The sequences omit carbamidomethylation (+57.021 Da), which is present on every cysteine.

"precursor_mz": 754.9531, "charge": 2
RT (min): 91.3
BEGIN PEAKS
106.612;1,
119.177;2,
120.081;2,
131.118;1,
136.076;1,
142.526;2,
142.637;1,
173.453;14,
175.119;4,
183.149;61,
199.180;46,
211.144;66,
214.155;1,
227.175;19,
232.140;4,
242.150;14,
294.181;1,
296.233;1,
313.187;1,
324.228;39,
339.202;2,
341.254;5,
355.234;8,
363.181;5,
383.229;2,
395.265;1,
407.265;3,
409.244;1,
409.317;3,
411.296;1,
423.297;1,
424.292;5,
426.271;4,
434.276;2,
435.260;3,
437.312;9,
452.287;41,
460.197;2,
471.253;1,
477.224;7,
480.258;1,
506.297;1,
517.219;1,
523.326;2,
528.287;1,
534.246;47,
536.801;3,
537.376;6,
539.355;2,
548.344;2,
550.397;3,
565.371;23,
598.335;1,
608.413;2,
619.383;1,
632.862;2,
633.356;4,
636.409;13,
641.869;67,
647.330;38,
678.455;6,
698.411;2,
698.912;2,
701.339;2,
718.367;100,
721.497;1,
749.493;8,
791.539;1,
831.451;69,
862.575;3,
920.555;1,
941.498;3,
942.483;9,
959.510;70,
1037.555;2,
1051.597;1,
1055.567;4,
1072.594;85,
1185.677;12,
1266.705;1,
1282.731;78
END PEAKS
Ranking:
1) IIPILQIALGNMGR (confidence 99%)
Formula: C68H121N19O17S
Calculated monoisotopic mass: 1507.8909 Da
Precursor mass error: +0.5 ppm
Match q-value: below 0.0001
Protein: Formate dehydrogenase, catalytic subunit alpha FdhA (fdhA3, A0AA86AQU3)
Location: 359-372
Species: Sulfurospirillum multivorans
Observed mass: 1507.892 Da
Residues the ladder does not order: none
Interpreted peaks: y7 718.367, y10 1072.594, y12 1282.731, y9 959.510, y8 831.451, y12^2+ 641.869, IP internal 211.144, IP-CO internal 183.149, y5 534.246, a2 199.180, PILQ internal 452.287, b3 324.228, y6 647.330, PILQI internal 565.371, b2 227.175, LQ internal 242.150, PILQIA internal 636.409, y11 1185.677, b4 437.312, y9-NH3 942.483, ILQ internal 355.234, y4 477.224, b6 678.455, y3 363.181, y2 232.140, y12-NH3^2+ 633.356, y10-NH3 1055.567, LQIA internal 426.271, y1 175.119, a4 409.317, y10^2+ 536.801, b8 862.575, b5 550.397, y7-NH3 701.339, y13^2+ M+1 698.912, y13^2+ 698.411, y4-NH3 460.197, y9^2+ 480.258, a3 296.233, y5-NH3 517.219, QIA internal 313.187, LQ-CO internal 214.155, b7 791.539, y10-NH3^2+ 528.287

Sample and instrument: Species listed for the study: Sulfurospirillum multivorans and Sulfurospirillum cavolei NBRC 109482. Proteolysis was carried out with trypsin. Note that the data were acquired on Orbitrap Fusion with HCD fragmentation.